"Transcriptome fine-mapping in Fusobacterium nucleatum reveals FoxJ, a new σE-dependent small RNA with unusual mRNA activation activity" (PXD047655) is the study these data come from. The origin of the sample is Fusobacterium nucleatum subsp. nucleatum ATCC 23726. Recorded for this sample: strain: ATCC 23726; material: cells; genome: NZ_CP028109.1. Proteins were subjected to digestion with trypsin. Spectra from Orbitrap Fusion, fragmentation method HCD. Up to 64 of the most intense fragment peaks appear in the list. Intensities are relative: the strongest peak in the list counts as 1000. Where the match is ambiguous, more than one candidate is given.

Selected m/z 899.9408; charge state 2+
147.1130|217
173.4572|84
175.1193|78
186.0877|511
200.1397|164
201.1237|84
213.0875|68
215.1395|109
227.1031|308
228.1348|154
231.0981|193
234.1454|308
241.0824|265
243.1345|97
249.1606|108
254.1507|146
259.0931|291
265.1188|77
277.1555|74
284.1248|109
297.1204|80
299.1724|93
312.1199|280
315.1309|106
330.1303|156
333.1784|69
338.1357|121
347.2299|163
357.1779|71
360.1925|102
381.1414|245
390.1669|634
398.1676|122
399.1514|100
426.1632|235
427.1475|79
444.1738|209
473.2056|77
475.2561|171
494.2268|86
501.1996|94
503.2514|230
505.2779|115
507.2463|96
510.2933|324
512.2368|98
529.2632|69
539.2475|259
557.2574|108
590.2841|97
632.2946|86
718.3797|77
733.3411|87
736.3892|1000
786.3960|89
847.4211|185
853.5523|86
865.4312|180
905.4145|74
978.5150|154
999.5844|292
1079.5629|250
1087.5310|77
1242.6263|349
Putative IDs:
1. EEANIYTLEPEYISK (99%)
Modified residues: none
Molecular formula: C81H123N17O29
Calculated monoisotopic mass: 1797.8673 Da
Precursor mass error: -0.1 ppm
Share of listed intensity explained: 75%
From protein: Universal bacterial protein YeaZ (yeaZ, D5REG8)
Location: 193-207
Taxon: Fusobacterium nucleatum
Measured neutral mass: 1797.867 Da
Residues the ladder does not order: P10-E11
Identified fragments: [(736.3892, "y6+"), (390.1669, "internal PEY"), (186.0877, "internal AN"), (1242.6263, "y10+"), (510.2933, "y4+"), (227.1031, "internal EP"), (234.1454, "y2+"), (259.0931, "b2+"), (312.1199, "b3-H2O+"), (241.0824, "b2-H2O+"), (539.2475, "b5-H2O+"), (1079.5629, "y9+"), (426.1632, "b4-H2O+"), (503.2514, "internal PEYI"), (147.1130, "y1+"), (444.1738, "b4+"), (231.0981, "a2+"), (847.4211, "y7-H2O+"), (865.4312, "y7+"), (200.1397, "internal NI-CO"), (347.2299, "y3+"), (330.1303, "b3+"), (228.1348, "internal NI"), (978.5150, "y8+"), (215.1395, "internal TL"), (249.1606, "internal IY-CO"), (557.2574, "b5+"), (315.1309, "internal EAN"), (590.2841, "internal PEYIS"), (243.1345, "internal LE"), (507.2463, "internal YTLE"), (299.1724, "internal ANI"), (201.1237, "internal IS"), (297.1204, "internal EAN-H2O"), (427.1475, "b4-NH3+"), (718.3797, "y6-H2O+"), (265.1188, "internal YT"), (277.1555, "internal IY"), (529.2632, "a5+")]